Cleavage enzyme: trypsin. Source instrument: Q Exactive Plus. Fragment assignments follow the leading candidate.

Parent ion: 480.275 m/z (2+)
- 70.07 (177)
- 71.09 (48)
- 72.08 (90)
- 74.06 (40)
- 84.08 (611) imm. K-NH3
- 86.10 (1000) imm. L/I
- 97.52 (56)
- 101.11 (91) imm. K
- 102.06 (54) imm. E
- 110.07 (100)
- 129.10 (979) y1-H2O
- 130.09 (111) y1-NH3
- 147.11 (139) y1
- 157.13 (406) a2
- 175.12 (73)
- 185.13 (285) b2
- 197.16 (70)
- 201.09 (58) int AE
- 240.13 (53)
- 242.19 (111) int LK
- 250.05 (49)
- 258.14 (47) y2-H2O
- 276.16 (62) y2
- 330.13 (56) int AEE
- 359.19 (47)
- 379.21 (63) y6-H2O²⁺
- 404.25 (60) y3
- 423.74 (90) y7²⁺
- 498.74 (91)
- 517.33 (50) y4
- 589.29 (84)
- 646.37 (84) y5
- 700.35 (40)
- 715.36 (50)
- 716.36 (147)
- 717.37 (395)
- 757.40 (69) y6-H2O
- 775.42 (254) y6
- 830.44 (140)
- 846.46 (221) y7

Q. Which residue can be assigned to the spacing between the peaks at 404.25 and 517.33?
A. The gap equals 113.08 and corresponds to leucine or isoleucine (L/I), which has a residue mass of 113.08.

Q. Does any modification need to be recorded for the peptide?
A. The answer is no.

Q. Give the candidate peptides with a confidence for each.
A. LAEELKEK
Confidence: 0.99